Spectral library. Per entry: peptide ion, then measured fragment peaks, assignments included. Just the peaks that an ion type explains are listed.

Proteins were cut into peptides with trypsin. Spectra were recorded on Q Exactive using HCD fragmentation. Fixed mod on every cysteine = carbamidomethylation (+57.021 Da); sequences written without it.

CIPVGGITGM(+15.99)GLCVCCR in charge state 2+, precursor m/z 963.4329
133.043 [13.9][a1] 175.118 [17.1][y1] 228.135 [9.9][internal GGI] 246.127 [100.0][a2] 254.151 [24.2][internal PVG] 274.122 [29.1][b2] 311.172 [30.2][internal PVGG] 424.256 [24.0][internal PVGGI]
495.182 [17.6][y3] 594.245 [14.9][y4] 754.275 [23.2][y5] 826.878 [32.6][y15^2] 924.389 [20.1][y7] 1064.447 [19.9][y9-CH4SO] 1128.439 [26.2][y9] 1165.492 [37.6][y10-CH4SO]
1211.473 [12.8][y10-H2O] 1229.496 [36.6][y10] 1392.624 [28.1][y13-CH4SO] 1456.626 [28.6][y13] 1652.732 [14.0][y15]
Confidence: 99%

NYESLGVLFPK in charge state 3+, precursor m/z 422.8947
101.108 [3.5][K immonium] 102.055 [3.6][E immonium] 120.081 [17.6][F immonium] 129.103 [36.3][y1-H2O] 130.087 [7.8][y1-NH3] 136.076 [28.1][Y immonium] 147.113 [20.9][y1] 157.098 [5.3][internal GV]
173.129 [4.2][internal SL-CO] 201.123 [4.3][internal SL] 217.133 [4.3][internal FP-CO] 226.156 [16.2][y2-H2O] 233.165 [11.2][internal LF-CO] 244.166 [100.0][y2] 245.129 [2.2][internal FP] 250.120 [21.6][a2]
258.145 [2.8][internal SLG] 261.087 [4.8][b2-NH3] 261.160 [3.9][internal LF] 265.120 [2.5][internal YE-CO] 270.182 [7.6][internal LGV] 278.114 [14.0][b2] 293.112 [3.2][internal YE] 362.138 [2.3][internal YES-H2O]
373.222 [2.9][y3-H2O] 380.145 [2.4][internal YES] 390.131 [5.6][b3-NH3] 391.236 [26.7][y3] 407.157 [9.7][b3] 476.178 [7.1][b4-H2O] 477.168 [3.5][b4-NH3] 494.190 [4.8][b4]
504.320 [25.9][y4] 603.388 [3.5][y5] 646.279 [2.5][b6-H2O] 660.407 [13.2][y6] 664.298 [2.7][b6]
Confidence: 99%

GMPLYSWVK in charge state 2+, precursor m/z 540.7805
84.081 [19.4][K-NH3 immonium] 86.097 [64.6][L/I immonium] 104.053 [2.9][M immonium] 129.103 [22.4][y1-H2O] 130.087 [18.1][y1-NH3] 136.076 [8.4][Y immonium] 147.113 [29.5][y1] 159.092 [16.1][W immonium]
161.075 [52.6][a2] 183.150 [100.0][internal PL-CO] 189.070 [15.7][b2] 211.145 [40.6][internal PL] 228.173 [3.4][y2-H2O] 246.182 [15.9][y2] 274.120 [7.3][internal SW] 373.188 [2.9][internal SWV]
374.208 [10.7][internal PLY] 419.172 [12.0][internal YSW-H2O] 432.261 [13.2][y3] 437.183 [7.4][internal YSW] 446.751 [45.3][y7^2] 461.242 [8.6][internal PLYS] 519.296 [18.7][y4] 536.253 [2.9][internal YSWV]
647.321 [5.4][internal PLYSW] 682.358 [76.3][y5] 795.441 [32.1][y6] 892.494 [17.5][y7]
Confidence: 99%

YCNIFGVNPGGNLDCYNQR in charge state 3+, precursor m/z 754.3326
175.120 [34.5][y1] 212.104 [17.4][internal PGG] 324.102 [39.0][b2] 417.219 [20.5][y3] 438.144 [28.8][b3] 551.230 [17.3][b4] 580.289 [25.5][y4] 647.287 [63.1][y11^2]
740.316 [81.2][y5] 837.354 [17.5][b7-NH3] 855.343 [100.0][y6] 968.432 [41.9][b8] 1082.484 [18.3][y8] 1139.496 [33.7][y9] 1196.518 [34.2][y10] 1293.564 [37.5][b12]
Confidence: 99%